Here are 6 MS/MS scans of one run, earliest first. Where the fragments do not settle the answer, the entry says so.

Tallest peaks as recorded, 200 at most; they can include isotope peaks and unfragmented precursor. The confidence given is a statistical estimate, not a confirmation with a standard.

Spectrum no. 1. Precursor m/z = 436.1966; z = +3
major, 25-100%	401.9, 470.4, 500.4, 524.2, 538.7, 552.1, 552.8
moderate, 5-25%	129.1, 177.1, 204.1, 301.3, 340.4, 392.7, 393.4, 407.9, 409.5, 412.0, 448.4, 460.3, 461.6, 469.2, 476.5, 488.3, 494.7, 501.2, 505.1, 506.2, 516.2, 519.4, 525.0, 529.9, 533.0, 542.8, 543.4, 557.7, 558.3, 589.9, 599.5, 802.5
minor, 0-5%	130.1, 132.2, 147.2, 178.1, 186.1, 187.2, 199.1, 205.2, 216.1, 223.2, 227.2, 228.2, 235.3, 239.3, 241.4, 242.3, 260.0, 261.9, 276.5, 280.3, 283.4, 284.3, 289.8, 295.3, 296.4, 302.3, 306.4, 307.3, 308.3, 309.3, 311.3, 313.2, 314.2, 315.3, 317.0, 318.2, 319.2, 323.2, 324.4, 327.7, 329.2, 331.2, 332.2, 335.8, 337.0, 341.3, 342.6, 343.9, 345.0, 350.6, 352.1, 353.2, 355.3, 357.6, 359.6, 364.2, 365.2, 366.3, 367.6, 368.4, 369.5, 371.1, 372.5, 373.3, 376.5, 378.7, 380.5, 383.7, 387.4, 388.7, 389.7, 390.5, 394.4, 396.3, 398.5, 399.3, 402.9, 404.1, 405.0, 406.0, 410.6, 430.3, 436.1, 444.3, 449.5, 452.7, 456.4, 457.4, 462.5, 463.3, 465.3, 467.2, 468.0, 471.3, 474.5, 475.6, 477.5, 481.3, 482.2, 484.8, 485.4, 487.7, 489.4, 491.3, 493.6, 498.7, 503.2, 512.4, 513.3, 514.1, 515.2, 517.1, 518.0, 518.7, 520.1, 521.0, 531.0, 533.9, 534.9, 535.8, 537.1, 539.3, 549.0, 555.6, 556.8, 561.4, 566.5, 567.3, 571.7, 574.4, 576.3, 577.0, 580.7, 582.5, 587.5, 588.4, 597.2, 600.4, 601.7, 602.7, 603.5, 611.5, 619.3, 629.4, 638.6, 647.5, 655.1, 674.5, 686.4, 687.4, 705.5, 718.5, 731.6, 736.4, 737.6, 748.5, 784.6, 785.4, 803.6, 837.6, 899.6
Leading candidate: [Carbamidomethyl]-FYHPEKEDGK [likely, 65%]; another sequence or form [long shot, 35%]
Identified fragments: 177.1 is a1; 204.1 is y2; 392.7 is y7-18^2+; 401.9 is y7^2+; 470.4 is y8^2+; 494.7 is b7^2+; 505.1 is b3; 552.1 is y9^2+ or b8^2+; 558.3 is y5-18; 576.3 is y5; 802.5 is y7; 803.6 is y7 isotope

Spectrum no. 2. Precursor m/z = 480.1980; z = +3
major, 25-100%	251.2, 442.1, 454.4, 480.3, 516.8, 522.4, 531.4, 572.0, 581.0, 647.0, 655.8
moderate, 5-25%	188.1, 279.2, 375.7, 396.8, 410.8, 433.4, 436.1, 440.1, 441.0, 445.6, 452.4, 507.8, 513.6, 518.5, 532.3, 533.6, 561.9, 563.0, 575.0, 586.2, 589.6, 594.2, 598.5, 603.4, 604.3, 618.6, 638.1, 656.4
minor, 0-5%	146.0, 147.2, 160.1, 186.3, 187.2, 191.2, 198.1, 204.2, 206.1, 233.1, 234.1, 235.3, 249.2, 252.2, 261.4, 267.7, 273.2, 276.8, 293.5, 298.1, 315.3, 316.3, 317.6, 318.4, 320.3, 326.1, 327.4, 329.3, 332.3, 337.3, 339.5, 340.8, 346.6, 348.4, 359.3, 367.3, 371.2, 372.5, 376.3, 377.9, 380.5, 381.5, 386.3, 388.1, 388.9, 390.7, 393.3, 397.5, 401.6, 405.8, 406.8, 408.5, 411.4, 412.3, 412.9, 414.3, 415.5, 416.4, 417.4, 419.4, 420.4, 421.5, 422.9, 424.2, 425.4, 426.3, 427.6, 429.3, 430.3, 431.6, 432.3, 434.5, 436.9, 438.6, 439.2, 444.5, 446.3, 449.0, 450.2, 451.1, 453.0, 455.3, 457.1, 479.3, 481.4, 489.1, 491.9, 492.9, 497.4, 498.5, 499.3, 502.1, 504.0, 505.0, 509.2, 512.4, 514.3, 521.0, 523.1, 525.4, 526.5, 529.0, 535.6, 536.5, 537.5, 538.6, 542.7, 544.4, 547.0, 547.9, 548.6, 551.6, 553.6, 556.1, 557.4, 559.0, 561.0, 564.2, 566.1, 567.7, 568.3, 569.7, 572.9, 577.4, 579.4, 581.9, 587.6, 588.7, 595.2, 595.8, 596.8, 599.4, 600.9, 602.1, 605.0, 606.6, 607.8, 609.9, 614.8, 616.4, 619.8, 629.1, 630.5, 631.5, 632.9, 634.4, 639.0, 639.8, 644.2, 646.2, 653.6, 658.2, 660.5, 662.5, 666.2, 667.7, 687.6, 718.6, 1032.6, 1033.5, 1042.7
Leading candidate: [Carbamidomethyl]-KEESDEEETASK [long shot, 15%]; KE[Carbamidomethyl]ESDEEETASK [long shot, 15%]; KEE[Carbamidomethyl]SDEEETASK [long shot, 10%]; another sequence or form [toss-up, 60%]
Identified fragments, taking the likeliest candidate: 147.2 is y1; 445.6 is y8-18^2+; 454.4 is y8^2+; 531.4 is b4; 532.3 is b4 isotope; 563.0 is y10^2+; 603.4 is b10^2+; 647.0 is b11^2+

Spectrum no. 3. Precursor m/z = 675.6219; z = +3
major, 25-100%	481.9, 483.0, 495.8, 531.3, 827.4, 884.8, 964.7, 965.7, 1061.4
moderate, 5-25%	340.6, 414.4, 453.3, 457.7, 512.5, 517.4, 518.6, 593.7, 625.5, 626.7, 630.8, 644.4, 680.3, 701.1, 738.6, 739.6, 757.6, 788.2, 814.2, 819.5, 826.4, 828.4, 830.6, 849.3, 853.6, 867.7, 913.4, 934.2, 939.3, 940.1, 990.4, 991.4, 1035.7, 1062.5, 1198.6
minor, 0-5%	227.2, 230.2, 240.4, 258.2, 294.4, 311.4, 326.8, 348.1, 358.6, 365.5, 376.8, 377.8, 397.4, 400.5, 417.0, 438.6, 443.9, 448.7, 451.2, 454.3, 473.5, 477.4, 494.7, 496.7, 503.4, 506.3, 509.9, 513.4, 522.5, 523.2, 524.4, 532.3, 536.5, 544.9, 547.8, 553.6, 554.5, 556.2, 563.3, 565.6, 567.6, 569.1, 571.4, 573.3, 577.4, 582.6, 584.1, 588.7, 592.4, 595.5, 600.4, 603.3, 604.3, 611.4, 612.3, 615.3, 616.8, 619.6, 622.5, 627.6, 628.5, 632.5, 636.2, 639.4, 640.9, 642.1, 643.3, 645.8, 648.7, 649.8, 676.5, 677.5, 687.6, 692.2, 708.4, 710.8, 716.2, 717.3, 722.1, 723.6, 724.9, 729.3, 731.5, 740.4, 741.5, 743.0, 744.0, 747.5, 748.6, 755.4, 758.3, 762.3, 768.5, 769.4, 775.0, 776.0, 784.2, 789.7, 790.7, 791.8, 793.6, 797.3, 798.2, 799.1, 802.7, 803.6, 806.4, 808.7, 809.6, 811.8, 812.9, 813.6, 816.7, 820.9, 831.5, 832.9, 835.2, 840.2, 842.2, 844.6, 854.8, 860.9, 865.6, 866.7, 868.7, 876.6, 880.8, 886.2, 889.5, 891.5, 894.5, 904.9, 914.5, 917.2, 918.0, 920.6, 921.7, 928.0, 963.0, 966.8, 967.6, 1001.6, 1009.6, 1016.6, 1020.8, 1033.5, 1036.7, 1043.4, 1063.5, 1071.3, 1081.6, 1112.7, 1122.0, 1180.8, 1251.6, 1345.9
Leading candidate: unassigned

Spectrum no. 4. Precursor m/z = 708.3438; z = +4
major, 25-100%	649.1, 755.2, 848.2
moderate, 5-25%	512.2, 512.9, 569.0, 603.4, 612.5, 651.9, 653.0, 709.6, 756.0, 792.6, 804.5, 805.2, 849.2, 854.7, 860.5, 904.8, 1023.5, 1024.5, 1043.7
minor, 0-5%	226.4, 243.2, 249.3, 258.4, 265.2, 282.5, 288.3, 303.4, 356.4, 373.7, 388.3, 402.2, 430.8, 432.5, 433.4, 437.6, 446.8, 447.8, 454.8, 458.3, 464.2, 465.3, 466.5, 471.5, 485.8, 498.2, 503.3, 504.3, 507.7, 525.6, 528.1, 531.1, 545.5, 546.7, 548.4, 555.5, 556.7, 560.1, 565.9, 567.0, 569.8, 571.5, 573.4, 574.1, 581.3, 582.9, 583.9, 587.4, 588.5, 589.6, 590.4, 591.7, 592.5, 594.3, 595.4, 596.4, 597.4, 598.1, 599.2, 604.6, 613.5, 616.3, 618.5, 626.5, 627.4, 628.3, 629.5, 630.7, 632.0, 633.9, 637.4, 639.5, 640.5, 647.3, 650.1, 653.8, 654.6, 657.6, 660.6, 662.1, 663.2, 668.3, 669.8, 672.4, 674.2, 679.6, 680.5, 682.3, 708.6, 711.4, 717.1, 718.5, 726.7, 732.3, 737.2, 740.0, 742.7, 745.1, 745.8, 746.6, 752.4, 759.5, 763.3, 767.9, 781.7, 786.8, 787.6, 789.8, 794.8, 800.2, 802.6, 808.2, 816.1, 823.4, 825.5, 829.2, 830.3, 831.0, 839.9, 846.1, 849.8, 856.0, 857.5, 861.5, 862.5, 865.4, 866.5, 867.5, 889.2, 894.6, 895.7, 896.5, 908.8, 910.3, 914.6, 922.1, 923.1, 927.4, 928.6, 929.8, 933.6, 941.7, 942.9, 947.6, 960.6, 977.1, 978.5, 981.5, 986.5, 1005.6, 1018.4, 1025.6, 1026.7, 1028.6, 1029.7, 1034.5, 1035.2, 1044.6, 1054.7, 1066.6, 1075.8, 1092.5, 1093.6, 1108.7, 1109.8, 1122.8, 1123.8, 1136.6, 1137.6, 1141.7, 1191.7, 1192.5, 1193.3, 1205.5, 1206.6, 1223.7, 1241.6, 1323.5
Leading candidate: EAEPQGKDRQGTRPQAQGPGEGVRPGK [long shot, 25%]; another sequence or form [likely, 75%]
Identified fragments: 612.5 is b6; 613.5 is b6 isotope; 649.1 is b12^2+; 839.9 is b15^2+

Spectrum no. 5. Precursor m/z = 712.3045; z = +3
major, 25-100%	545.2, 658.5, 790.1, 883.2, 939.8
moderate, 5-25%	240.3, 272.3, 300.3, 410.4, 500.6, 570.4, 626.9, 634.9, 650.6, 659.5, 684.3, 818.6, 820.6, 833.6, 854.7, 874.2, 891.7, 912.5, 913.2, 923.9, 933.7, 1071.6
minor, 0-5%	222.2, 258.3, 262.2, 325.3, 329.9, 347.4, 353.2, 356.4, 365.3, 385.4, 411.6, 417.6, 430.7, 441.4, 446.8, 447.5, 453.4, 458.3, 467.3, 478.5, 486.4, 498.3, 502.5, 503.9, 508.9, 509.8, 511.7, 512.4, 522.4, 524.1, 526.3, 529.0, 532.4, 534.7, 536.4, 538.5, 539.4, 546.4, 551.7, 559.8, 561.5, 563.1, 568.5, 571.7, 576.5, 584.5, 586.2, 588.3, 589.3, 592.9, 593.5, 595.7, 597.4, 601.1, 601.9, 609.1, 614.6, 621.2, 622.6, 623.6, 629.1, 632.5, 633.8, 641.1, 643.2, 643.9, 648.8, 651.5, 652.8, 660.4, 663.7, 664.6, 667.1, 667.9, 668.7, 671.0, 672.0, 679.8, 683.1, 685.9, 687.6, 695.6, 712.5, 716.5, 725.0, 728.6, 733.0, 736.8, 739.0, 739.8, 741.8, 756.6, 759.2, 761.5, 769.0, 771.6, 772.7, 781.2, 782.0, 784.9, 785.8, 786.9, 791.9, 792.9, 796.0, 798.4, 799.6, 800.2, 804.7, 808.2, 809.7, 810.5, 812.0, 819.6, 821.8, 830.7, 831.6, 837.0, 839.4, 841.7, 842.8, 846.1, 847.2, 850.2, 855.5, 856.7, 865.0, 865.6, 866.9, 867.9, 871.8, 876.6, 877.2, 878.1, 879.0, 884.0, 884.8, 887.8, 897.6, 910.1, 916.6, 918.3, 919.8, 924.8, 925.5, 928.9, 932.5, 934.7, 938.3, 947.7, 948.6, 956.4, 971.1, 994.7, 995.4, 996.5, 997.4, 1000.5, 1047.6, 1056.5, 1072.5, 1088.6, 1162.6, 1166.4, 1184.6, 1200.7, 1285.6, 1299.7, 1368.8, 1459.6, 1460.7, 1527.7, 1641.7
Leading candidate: EQLGEFYEALDC[Carbamidomethyl]LC[Carbamidomethyl]IPR + a sodium ion in place of a proton (+21.982 Da) (site open) [very likely, 90%]
Identified fragments: 240.3 is b2-18; 272.3 is y2; 385.4 is y3; 539.4 is b5-18; 545.2 is y4; 546.4 is y4 isotope; 570.4 is y9^2+; 634.9 is y10^2+; 658.5 is y5; 790.1 is y12^2+; 818.6 is y6; 819.6 is y6 isotope; 854.7 is y13^2+; 874.2 is y14-18^2+; 883.2 is y14^2+; 939.8 is y15^2+; 996.5 is b8

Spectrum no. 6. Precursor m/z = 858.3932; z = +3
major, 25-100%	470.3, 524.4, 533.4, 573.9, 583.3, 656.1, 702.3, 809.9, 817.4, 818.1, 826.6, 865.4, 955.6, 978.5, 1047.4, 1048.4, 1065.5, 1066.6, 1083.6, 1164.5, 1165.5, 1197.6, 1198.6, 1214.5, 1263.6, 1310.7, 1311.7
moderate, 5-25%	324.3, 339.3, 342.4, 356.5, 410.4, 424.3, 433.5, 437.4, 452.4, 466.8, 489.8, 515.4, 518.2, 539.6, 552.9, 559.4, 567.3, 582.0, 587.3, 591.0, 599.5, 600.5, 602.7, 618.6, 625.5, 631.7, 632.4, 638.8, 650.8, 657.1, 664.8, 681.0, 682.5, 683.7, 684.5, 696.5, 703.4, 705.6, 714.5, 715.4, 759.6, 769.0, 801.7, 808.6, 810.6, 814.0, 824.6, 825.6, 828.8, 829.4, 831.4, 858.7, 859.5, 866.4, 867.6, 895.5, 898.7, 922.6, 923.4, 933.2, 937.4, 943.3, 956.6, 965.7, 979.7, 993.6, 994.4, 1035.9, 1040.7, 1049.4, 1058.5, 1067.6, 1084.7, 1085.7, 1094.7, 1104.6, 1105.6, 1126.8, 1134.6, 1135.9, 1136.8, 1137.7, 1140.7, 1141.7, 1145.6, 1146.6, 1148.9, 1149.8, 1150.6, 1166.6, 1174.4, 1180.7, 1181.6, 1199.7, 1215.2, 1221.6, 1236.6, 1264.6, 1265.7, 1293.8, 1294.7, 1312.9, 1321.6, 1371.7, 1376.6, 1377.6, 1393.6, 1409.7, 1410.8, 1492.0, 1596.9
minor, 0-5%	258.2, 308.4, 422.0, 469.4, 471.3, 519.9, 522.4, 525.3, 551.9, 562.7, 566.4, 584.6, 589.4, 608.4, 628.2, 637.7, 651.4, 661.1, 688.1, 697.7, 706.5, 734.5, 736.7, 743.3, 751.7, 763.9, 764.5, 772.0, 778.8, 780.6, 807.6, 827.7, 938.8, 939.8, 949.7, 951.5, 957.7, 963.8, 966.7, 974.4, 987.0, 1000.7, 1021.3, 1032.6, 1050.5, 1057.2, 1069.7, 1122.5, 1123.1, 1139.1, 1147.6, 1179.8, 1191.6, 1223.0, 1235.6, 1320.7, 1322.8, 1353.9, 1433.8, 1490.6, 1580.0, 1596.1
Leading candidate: unidentified

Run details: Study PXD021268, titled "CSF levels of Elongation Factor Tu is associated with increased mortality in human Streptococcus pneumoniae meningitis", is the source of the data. Source organism: Homo sapiens. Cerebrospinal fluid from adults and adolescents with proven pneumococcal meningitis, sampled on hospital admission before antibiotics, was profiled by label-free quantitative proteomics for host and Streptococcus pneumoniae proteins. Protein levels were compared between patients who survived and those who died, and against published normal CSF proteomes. Sample conditions: material: cerebrospinal fluid; clinical group: pneumococcal meningitis; time: hospital admission, before antibiotics. Protease used: trypsin. MS instrument: LTQ Orbitrap | fragmentation: CID. Low-resolution MS/MS; allow 0.5 m/z on fragment masses.